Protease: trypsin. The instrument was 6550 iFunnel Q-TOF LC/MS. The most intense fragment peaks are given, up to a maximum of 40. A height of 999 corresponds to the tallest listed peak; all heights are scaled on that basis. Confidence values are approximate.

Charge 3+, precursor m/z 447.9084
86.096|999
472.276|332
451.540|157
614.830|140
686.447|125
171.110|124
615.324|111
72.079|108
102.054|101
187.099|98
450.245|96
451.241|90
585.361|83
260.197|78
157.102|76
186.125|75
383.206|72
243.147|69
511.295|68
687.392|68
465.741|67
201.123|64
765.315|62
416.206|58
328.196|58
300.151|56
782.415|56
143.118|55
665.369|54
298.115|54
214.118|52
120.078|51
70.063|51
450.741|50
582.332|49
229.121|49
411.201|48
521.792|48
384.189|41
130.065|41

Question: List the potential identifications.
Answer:
  LGELFAEAVQHK - almost certain

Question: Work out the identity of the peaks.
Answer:
| m/z | ion |
|---|---|
| 72.08 | immonium V |
| 86.10 | immonium L/I |
| 102.05 | immonium E |
| 120.08 | immonium F |
| 143.12 | a2 |
| 171.11 | b2 |
| 300.15 | b3 |
| 511.30 | y4 |
| 521.79 | y9^2 |
| 582.33 | y5 |
| 614.83 | y11^2 |
| 782.42 | y7 |

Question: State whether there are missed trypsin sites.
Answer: None were missed.

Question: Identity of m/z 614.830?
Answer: Ion: y11^2. m/z: 614.830. Corresponds to the last 11 residues (GELFAEAVQHK), charge 2+.

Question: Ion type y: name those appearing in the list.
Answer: y4, y5, y7, y9 and y11.

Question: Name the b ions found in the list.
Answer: b2 and b3.